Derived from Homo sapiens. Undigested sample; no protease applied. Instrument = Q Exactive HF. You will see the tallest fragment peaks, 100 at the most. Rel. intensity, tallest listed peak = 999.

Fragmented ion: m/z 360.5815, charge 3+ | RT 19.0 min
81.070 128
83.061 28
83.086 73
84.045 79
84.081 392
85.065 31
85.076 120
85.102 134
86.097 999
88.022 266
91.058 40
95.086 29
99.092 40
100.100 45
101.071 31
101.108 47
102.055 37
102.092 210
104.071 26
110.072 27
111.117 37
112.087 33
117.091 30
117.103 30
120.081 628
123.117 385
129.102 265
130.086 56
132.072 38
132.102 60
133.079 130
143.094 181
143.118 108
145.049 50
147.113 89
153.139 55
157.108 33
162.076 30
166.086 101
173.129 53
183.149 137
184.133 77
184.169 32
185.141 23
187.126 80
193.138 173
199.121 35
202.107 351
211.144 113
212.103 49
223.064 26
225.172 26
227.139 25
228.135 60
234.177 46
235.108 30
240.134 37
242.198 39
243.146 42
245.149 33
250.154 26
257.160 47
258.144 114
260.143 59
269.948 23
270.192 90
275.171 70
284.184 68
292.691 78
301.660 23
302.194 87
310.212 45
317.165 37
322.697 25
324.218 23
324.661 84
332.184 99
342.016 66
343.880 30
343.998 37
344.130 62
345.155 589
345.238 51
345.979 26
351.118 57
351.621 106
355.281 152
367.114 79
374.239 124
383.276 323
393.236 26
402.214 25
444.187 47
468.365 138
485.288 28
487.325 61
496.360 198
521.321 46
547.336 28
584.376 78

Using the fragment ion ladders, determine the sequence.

The precursor, m/z 360.5815 with charge state 3+, has neutral mass 1078.723 Da.

y ions: C-terminus first, starting mass water plus a proton (19.018):
y1 147.113: +128.095 = K
y2 275.171: +128.058 = Q
y3 374.239: +99.068 = V
y4 487.325: +113.086 = L/I
y5 584.376: +97.051 = P
Interval from the last y ion to the full peptide (MH+): 495.35 = an unresolved gap

b ions, from the N-terminus, starting at a proton (1.007):
b2 270.192: +269.185 = possibly L/I + R (order not shown)
b3 383.276: +113.084 = L/I
b4 496.360: +113.084 = L/I

Result: [269.185 Da]LLPLVQK, incomplete where a mass is shown. Each L may be isoleucine.

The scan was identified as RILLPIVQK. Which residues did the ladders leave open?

RI weighs 269.185, for the gap of 269.185.
Peptide mass: 1078.723 Da (calculated).

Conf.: 99%
Peaks accounted for:
147.113 y1 +K
275.171 y2 +Q
374.239 y3 +V
487.325 y4 +I
584.376 y5 +P
292.691 y5^2+
270.192 b2 +RI
383.276 b3 +L
496.360 b4 +L
129.102 y1-18
130.086 y1-17
257.160 y2-18
258.144 y2-17
345.238 b6-17^2+
242.198 a2
355.281 a3
468.365 a4
310.212 internal PIV
84.045 imm. Q-17
84.081 imm. K-17
86.097 imm. L/I
101.071 imm. Q
101.108 imm. K
112.087 imm. R-17